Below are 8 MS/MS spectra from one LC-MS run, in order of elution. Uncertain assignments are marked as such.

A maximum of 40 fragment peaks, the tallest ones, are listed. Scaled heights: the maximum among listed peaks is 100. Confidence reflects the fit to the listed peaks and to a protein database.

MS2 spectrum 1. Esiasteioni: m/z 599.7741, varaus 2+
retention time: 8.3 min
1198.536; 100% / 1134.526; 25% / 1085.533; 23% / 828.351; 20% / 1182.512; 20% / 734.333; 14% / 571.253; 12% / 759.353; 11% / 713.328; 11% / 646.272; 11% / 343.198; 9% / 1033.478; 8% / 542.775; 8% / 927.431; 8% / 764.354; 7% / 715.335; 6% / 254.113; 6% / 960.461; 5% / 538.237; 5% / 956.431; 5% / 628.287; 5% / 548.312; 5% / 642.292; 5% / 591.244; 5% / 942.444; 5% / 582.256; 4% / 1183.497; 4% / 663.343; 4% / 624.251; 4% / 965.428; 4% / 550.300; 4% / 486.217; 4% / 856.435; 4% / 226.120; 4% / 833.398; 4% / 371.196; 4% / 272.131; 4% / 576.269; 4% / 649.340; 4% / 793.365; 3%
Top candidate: [Formyl]-KDVDAAYM[Oxidation]NK 80%; or anything else 20%
Assigned peaks:
1198.536; 100% [prec] / 1134.526; 25% [unassigned] / 1085.533; 23% [unassigned] / 828.351; 20% [y_7] / 1182.512; 20% [unassigned] / 734.333; 14% [unassigned] / 571.253; 12% [y_4] / 759.353; 11% [unassigned] / 713.328; 11% [y_6] / 646.272; 11% [unassigned] / 343.198; 9% [a_3] / 1033.478; 8% [unassigned] / 542.775; 8% [unassigned] / 927.431; 8% [y_8] / 764.354; 7% [y_7-CH4SO] / 715.335; 6% [unassigned] / 254.113; 6% [b_2-H2O] / 960.461; 5% [unassigned] / 538.237; 5% [unassigned] / 956.431; 5% [unassigned] / 628.287; 5% [b_6] / 548.312; 5% [unassigned] / 642.292; 5% [y_5] / 591.244; 5% [unassigned] / 942.444; 5% [unassigned] / 582.256; 4% [unassigned] / 1183.497; 4% [unassigned] / 663.343; 4% [unassigned] / 624.251; 4% [unassigned] / 965.428; 4% [unassigned] / 550.300; 4% [unassigned] / 486.217; 4% [b_4] / 856.435; 4% [unassigned] / 226.120; 4% [unassigned] / 833.398; 4% [unassigned] / 371.196; 4% [b_3] / 272.131; 4% [unassigned] / 576.269; 4% [unassigned] / 649.340; 4% [unassigned] / 793.365; 3% [unassigned]

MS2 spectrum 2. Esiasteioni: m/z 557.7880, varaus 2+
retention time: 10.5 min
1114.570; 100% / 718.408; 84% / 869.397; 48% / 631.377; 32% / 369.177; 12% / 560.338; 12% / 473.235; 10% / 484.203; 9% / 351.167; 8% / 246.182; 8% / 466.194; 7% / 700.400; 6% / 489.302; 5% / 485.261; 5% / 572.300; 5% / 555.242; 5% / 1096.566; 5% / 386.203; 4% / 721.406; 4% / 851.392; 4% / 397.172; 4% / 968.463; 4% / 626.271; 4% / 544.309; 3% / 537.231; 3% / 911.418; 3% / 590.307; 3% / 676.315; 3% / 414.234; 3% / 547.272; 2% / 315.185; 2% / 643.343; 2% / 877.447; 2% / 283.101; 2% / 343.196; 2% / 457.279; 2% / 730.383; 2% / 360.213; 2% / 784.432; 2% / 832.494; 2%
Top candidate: [Glu->pyro-Glu]-EDGISAAKDVK 70%; or anything else 30%
Assigned peaks:
1114.570; 100% [prec] / 718.408; 84% [y_7] / 869.397; 48% [b_9] / 631.377; 32% [y_6] / 369.177; 12% [b_8-NH3++] / 560.338; 12% [y_5] / 473.235; 10% [unassigned] / 484.203; 9% [b_5] / 351.167; 8% [unassigned] / 246.182; 8% [y_2] / 466.194; 7% [b_5-H2O] / 700.400; 6% [y_7-H2O] / 489.302; 5% [y_4] / 485.261; 5% [unassigned] / 572.300; 5% [unassigned] / 555.242; 5% [b_6] / 1096.566; 5% [unassigned] / 386.203; 4% [internal AAKD] / 721.406; 4% [unassigned] / 851.392; 4% [b_9-H2O] / 397.172; 4% [b_4] / 968.463; 4% [b_10] / 626.271; 4% [b_7] / 544.309; 3% [unassigned] / 537.231; 3% [b_6-H2O] / 911.418; 3% [unassigned] / 590.307; 3% [unassigned] / 676.315; 3% [unassigned] / 414.234; 3% [internal AKDV] / 547.272; 2% [unassigned] / 315.185; 2% [unassigned] / 643.343; 2% [unassigned] / 877.447; 2% [unassigned] / 283.101; 2% [unassigned] / 343.196; 2% [y_3-H2O] / 457.279; 2% [unassigned] / 730.383; 2% [unassigned] / 360.213; 2% [unassigned] / 784.432; 2% [unassigned] / 832.494; 2% [unassigned]

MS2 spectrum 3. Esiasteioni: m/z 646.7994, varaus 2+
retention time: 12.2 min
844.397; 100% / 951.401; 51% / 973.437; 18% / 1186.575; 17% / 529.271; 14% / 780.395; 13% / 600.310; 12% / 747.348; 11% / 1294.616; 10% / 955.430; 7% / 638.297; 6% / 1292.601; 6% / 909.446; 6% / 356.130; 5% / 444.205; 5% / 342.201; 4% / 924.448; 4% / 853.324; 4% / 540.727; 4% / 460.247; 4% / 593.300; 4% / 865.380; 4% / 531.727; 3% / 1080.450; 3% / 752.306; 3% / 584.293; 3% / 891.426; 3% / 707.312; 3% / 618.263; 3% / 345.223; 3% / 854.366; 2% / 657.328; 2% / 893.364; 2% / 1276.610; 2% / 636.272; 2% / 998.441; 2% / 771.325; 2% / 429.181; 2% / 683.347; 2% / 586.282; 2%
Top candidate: VIEPM[Dioxidation]AC[Carbamidomethyl]DGLR 90%
Chemical formula: C52H89N15O19S2; Monoisotopic mass: 1291.5901 Da; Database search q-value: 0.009
Assigned peaks:
844.397; 100% [unassigned] / 951.401; 51% [y_8] / 973.437; 18% [unassigned] / 1186.575; 17% [unassigned] / 529.271; 14% [unassigned] / 780.395; 13% [unassigned] / 600.310; 12% [unassigned] / 747.348; 11% [unassigned] / 1294.616; 10% [unassigned] / 955.430; 7% [unassigned] / 638.297; 6% [prec-NH3++] / 1292.601; 6% [prec] / 909.446; 6% [unassigned] / 356.130; 5% [unassigned] / 444.205; 5% [unassigned] / 342.201; 4% [b_3] / 924.448; 4% [unassigned] / 853.324; 4% [unassigned] / 540.727; 4% [y_9++] / 460.247; 4% [y_4] / 593.300; 4% [unassigned] / 865.380; 4% [unassigned] / 531.727; 3% [y_9-H2O++] / 1080.450; 3% [y_9] / 752.306; 3% [unassigned] / 584.293; 3% [unassigned] / 891.426; 3% [unassigned] / 707.312; 3% [unassigned] / 618.263; 3% [unassigned] / 345.223; 3% [y_3] / 854.366; 2% [unassigned] / 657.328; 2% [unassigned] / 893.364; 2% [unassigned] / 1276.610; 2% [unassigned] / 636.272; 2% [unassigned] / 998.441; 2% [unassigned] / 771.325; 2% [unassigned] / 429.181; 2% [unassigned] / 683.347; 2% [unassigned] / 586.282; 2% [unassigned]

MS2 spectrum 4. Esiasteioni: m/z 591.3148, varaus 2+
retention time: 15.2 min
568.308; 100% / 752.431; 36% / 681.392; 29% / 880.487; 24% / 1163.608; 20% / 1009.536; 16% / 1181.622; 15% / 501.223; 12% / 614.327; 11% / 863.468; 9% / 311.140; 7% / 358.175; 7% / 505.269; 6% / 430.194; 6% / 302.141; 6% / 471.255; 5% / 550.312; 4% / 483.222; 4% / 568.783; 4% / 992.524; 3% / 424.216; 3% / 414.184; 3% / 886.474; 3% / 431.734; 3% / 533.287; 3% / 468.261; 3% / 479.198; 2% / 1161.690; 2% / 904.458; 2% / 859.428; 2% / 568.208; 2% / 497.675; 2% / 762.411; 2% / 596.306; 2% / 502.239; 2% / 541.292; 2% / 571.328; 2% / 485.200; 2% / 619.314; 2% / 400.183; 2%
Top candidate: TAEQALPLGN[Ammonia-loss]GK 60%; or anything else 40%
Assigned peaks:
568.308; 100% [y_6] / 752.431; 36% [y_8] / 681.392; 29% [y_7] / 880.487; 24% [y_9] / 1163.608; 20% [unassigned] / 1009.536; 16% [y_10] / 1181.622; 15% [prec] / 501.223; 12% [b_5] / 614.327; 11% [unassigned] / 863.468; 9% [b_9-H2O] / 311.140; 7% [unassigned] / 358.175; 7% [y_4] / 505.269; 6% [y_10++] / 430.194; 6% [b_4] / 302.141; 6% [unassigned] / 471.255; 5% [y_5] / 550.312; 4% [unassigned] / 483.222; 4% [b_5-H2O] / 568.783; 4% [unassigned] / 992.524; 3% [unassigned] / 424.216; 3% [unassigned] / 414.184; 3% [unassigned] / 886.474; 3% [unassigned] / 431.734; 3% [unassigned] / 533.287; 3% [unassigned] / 468.261; 3% [unassigned] / 479.198; 2% [unassigned] / 1161.690; 2% [unassigned] / 904.458; 2% [unassigned] / 859.428; 2% [unassigned] / 568.208; 2% [unassigned] / 497.675; 2% [unassigned] / 762.411; 2% [unassigned] / 596.306; 2% [b_6-H2O] / 502.239; 2% [unassigned] / 541.292; 2% [unassigned] / 571.328; 2% [unassigned] / 485.200; 2% [unassigned] / 619.314; 2% [unassigned] / 400.183; 2% [internal AEQA]

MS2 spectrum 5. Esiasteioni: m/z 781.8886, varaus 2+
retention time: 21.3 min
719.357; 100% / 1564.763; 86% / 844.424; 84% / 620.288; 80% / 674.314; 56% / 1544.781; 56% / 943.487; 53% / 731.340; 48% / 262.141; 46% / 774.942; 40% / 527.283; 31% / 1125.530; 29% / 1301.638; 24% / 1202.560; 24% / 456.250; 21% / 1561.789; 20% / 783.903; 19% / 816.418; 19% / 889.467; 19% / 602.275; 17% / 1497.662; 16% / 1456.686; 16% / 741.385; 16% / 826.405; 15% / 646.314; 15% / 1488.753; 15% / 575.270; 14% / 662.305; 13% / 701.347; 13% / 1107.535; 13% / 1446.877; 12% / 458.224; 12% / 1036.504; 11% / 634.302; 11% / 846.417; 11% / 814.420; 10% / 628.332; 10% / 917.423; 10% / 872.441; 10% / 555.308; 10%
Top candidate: ADIGVAM[Oxidation]GIVGSDVS[Formyl]K 45%; or ADIGVAM[Oxidation]GIVGSDVSK[Formyl] 40%; or anything else 15%
Assigned peaks, assuming the first:
719.357; 100% [y_7] / 1564.763; 86% [unassigned] / 844.424; 84% [b_9] / 620.288; 80% [y_6] / 674.314; 56% [b_7] / 1544.781; 56% [unassigned] / 943.487; 53% [b_10] / 731.340; 48% [b_8] / 262.141; 46% [y_2] / 774.942; 40% [unassigned] / 527.283; 31% [b_6] / 1125.530; 29% [unassigned] / 1301.638; 24% [b_14] / 1202.560; 24% [b_13] / 456.250; 21% [b_5] / 1561.789; 20% [unassigned] / 783.903; 19% [unassigned] / 816.418; 19% [unassigned] / 889.467; 19% [y_9] / 602.275; 17% [y_6-H2O] / 1497.662; 16% [unassigned] / 1456.686; 16% [unassigned] / 741.385; 16% [unassigned] / 826.405; 15% [b_9-H2O] / 646.314; 15% [unassigned] / 1488.753; 15% [unassigned] / 575.270; 14% [unassigned] / 662.305; 13% [unassigned] / 701.347; 13% [y_7-H2O] / 1107.535; 13% [y_11] / 1446.877; 12% [unassigned] / 458.224; 12% [y_4-H2O] / 1036.504; 11% [y_10] / 634.302; 11% [unassigned] / 846.417; 11% [unassigned] / 814.420; 10% [y_8-H2O] / 628.332; 10% [unassigned] / 917.423; 10% [unassigned] / 872.441; 10% [y_9-NH3] / 555.308; 10% [unassigned]

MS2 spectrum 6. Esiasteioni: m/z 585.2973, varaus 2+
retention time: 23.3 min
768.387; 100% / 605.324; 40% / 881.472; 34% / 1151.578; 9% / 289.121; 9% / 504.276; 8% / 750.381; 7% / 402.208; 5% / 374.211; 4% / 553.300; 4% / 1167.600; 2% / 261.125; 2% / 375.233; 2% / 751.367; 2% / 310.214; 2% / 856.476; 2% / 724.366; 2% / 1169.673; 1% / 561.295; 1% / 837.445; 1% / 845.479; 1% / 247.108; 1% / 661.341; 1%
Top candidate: [Formyl]-M[Oxidation]LLYTEVTR 85%; or anything else 15%
Chemical formula: C51H84N12O17S; Monoisotopic mass: 1168.5798 Da; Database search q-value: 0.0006
Assigned peaks:
768.387; 100% [y_6] / 605.324; 40% [y_5] / 881.472; 34% [y_7] / 1151.578; 9% [unassigned] / 289.121; 9% [b_2] / 504.276; 8% [y_4] / 750.381; 7% [y_6-H2O] / 402.208; 5% [b_3] / 374.211; 4% [a_3] / 553.300; 4% [prec-CH4SO++] / 1167.600; 2% [unassigned] / 261.125; 2% [a_2] / 375.233; 2% [y_3] / 751.367; 2% [y_6-NH3] / 310.214; 2% [unassigned] / 856.476; 2% [unassigned] / 724.366; 2% [unassigned] / 1169.673; 1% [unassigned] / 561.295; 1% [unassigned] / 837.445; 1% [unassigned] / 845.479; 1% [unassigned] / 247.108; 1% [unassigned] / 661.341; 1% [unassigned]

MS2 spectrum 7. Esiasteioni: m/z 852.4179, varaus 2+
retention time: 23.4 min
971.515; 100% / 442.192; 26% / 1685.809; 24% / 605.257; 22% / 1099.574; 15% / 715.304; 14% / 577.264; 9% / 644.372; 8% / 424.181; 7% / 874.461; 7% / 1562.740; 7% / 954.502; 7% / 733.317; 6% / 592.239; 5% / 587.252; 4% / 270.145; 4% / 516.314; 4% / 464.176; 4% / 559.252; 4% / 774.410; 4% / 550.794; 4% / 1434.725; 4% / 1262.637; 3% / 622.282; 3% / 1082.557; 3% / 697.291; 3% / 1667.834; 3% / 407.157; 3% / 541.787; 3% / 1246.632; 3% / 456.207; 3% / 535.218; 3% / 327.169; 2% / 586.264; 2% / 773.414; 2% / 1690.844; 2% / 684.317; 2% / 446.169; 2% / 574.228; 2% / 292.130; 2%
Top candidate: [Formyl]-IGAGDYQPTEQDILR 85%; or anything else 15%
Chemical formula: C73H114N20O27; Monoisotopic mass: 1702.8162 Da; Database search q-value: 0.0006
Assigned peaks:
971.515; 100% [y_8] / 442.192; 26% [b_5] / 1685.809; 24% [unassigned] / 605.257; 22% [b_6] / 1099.574; 15% [y_9] / 715.304; 14% [b_7-H2O] / 577.264; 9% [a_6] / 644.372; 8% [y_5] / 424.181; 7% [b_5-H2O] / 874.461; 7% [y_7] / 1562.740; 7% [y_14] / 954.502; 7% [unassigned] / 733.317; 6% [b_7] / 592.239; 5% [unassigned] / 587.252; 4% [unassigned] / 270.145; 4% [b_3] / 516.314; 4% [y_4] / 464.176; 4% [internal GDYQ] / 559.252; 4% [unassigned] / 774.410; 4% [unassigned] / 550.794; 4% [unassigned] / 1434.725; 4% [unassigned] / 1262.637; 3% [y_10] / 622.282; 3% [unassigned] / 1082.557; 3% [y_9-NH3] / 697.291; 3% [unassigned] / 1667.834; 3% [unassigned] / 407.157; 3% [internal DYQ] / 541.787; 3% [unassigned] / 1246.632; 3% [unassigned] / 456.207; 3% [internal QPTE] / 535.218; 3% [unassigned] / 327.169; 2% [b_4] / 586.264; 2% [unassigned] / 773.414; 2% [y_6] / 1690.844; 2% [unassigned] / 684.317; 2% [internal PTEQDI] / 446.169; 2% [unassigned] / 574.228; 2% [unassigned] / 292.130; 2% [internal YQ]

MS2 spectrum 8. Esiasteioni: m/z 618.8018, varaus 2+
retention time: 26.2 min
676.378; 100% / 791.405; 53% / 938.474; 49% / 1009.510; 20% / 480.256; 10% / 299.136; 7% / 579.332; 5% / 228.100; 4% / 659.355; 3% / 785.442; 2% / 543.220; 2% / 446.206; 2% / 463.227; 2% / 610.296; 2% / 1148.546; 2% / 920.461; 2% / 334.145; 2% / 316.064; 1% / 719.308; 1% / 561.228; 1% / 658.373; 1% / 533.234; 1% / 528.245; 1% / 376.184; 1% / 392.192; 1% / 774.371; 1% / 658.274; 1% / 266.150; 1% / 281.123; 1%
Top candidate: [Formyl]-AGAAFDPVSFAR 80%; or anything else 20%
Assigned peaks:
676.378; 100% [y_6] / 791.405; 53% [y_7] / 938.474; 49% [y_8] / 1009.510; 20% [y_9] / 480.256; 10% [y_4] / 299.136; 7% [b_4] / 579.332; 5% [y_5] / 228.100; 4% [b_3] / 659.355; 3% [y_6-NH3] / 785.442; 2% [unassigned] / 543.220; 2% [b_6-H2O] / 446.206; 2% [b_5] / 463.227; 2% [y_4-NH3] / 610.296; 2% [prec-NH3++] / 1148.546; 2% [unassigned] / 920.461; 2% [y_8-H2O] / 334.145; 2% [unassigned] / 316.064; 1% [unassigned] / 719.308; 1% [unassigned] / 561.228; 1% [b_6] / 658.373; 1% [y_6-H2O] / 533.234; 1% [a_6] / 528.245; 1% [unassigned] / 376.184; 1% [unassigned] / 392.192; 1% [unassigned] / 774.371; 1% [y_7-NH3] / 658.274; 1% [b_7] / 266.150; 1% [unassigned] / 281.123; 1% [b_4-H2O]

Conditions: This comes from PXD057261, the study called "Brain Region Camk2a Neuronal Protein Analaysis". Organism of origin: Mus musculus. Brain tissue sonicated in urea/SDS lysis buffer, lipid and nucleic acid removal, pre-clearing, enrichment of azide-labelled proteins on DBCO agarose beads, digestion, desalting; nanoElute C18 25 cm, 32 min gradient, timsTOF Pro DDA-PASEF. Experimental condition: extract: BONCAT-labelled protein enrichment (DBCO beads). Protease: trypsin. These spectra were measured on timsTOF Pro.